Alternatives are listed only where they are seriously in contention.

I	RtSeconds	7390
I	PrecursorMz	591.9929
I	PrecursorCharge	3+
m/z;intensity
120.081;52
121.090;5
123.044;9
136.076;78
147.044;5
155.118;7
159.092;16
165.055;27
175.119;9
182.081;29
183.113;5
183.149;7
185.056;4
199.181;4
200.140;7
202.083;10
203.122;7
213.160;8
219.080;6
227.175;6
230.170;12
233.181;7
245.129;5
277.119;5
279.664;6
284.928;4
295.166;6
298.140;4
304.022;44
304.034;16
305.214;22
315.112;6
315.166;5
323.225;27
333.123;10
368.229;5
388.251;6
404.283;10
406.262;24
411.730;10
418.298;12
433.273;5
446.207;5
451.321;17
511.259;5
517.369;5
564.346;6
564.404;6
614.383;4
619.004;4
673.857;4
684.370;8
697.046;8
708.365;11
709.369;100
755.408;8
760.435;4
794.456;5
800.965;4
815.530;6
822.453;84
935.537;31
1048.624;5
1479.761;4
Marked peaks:
mz,ion
182.08,y1+ +Y
295.17,y2+ +L
406.26,b1+ +(tmtpro)-T
709.37,b4+ +TSD
822.45,b5+ +L
935.54,b6+ +L
1048.62,b7+ +L
794.46,a5+
199.18,int(LL-CO)
202.08,int(SN)
213.16,int(LV)
219.08,int(MS)
227.18,int(LL)
315.11,int(MSN-H2O)
315.17,int(SNL)
333.12,int(MSN)
446.21,int(MSNL)
136.08,immonium Y
305.21,cleaved tag
Candidate: (tmtpro)-TTSDLLLVMSNLY, 0.99
Modifications: a TMTpro tag on the N-terminus | Monoisotopic mass: 1772.9555 Da | Mass error: +0.8 ppm | Intensity explained: 50% | Bond coverage: 7 of 12 | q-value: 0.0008 | Source protein: UTP--glucose-1-phosphate uridylyltransferase (Ugp2, A0A9K3Y8H8) | Location: 397-409 | Neutral mass: 1772.957 Da | Peptide ends: one end was not made by the enzyme | Residues the ladder does not order: T2-D4, V8-N11

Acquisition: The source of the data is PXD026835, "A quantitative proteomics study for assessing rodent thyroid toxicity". Sample source (organism): Rattus norvegicus. Sample conditions: strain: Wistar (RjHan:WI), male; material: liver; fraction: 1. Proteins were subjected to digestion with trypsin. Fragmentation by HCD; spectra measured on Q Exactive HF.